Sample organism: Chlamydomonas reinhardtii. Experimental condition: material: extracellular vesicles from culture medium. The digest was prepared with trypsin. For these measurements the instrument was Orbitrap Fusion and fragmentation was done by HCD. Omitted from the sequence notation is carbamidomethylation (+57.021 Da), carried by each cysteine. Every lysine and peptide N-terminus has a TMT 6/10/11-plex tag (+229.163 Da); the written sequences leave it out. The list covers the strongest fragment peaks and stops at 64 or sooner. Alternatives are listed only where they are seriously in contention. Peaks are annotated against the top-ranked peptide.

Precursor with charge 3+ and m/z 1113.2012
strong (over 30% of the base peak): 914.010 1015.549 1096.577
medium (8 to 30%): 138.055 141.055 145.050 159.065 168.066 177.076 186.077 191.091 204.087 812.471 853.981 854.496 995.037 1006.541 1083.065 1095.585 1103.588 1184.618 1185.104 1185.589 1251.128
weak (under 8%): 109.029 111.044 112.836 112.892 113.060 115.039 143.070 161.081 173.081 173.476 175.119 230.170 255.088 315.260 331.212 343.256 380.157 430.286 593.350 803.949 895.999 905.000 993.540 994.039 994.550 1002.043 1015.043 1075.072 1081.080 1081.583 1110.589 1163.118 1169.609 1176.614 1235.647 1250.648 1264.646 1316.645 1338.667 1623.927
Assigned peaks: 175.119 y1+; 331.212 y3+; 343.256 b1+; 430.286 b2+; 593.350 b3+; 994.550 b7+; 1081.583 b8+; 1176.614 y11-H2O+; 1264.646 y12-NH3+; 315.260 a1+; 138.055 oxonium HexNAc fragment; 168.066 oxonium HexNAc-2H2O; 186.077 oxonium HexNAc-H2O; 204.087 oxonium HexNAc; 812.471 Y0++; 914.010 Y1++; 1015.549 Y2++; 1096.577 Y3++; 1623.927 Y0+; 230.170 intact tag
Rank 1: LSYVNTSSLVGVR plus an N-glycan near 1712 Da; its composition is open, taking the precursor as the M+2 isotope peak [0.90]
Neutral mass: 3336.582 Da